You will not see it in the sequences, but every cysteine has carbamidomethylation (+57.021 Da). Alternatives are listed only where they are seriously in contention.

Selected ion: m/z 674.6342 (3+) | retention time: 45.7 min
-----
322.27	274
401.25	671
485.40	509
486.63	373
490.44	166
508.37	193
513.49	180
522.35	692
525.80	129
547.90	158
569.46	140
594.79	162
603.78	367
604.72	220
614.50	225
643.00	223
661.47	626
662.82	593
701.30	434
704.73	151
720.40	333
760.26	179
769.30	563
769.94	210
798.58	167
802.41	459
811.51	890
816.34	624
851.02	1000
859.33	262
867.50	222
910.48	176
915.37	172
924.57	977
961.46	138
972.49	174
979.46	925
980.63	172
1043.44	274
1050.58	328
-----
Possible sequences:
  THAEAFSDIAYDSEYFR | near certain, 99%
Modified residues: none; Molecular formula: C91H124N22O31; Calculated monoisotopic mass: 2020.8803 Da; Explained intensity: 65%; Backbone bonds with an ion: 9 of 16; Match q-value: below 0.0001; Observed mass: 2020.881 Da; Stretches of unproven order: T1-D8
Interpreted peaks:
322.27: y2
485.40: y3
614.50: y4
701.30: y5
816.34: y6
979.46: y7
490.44: y7++
1050.58: y8
525.80: y8++
859.33: b8
972.49: b9
1043.44: b10
522.35: b10++
603.78: b11++
661.47: b12++
704.73: b13++
769.30: b14++
851.02: b15++
924.57: b16++
513.49: b10-H2O++
594.79: b11-H2O++
760.26: b14-H2O++
915.37: b16-H2O++
980.63: y7 isotope

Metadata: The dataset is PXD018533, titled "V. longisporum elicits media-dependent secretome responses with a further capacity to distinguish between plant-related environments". The sample was taken from Verticillium longisporum. Experimental condition: strain: Vl43; material: culture supernatant (exoproteome); medium: simulated xylem medium; time: 4 days in test medium after 4 days pre-culture. The enzyme used for digestion was trypsin. Acquisition: CID on LTQ Orbitrap Velos. Low-resolution MS/MS; allow 0.5 m/z on fragment masses.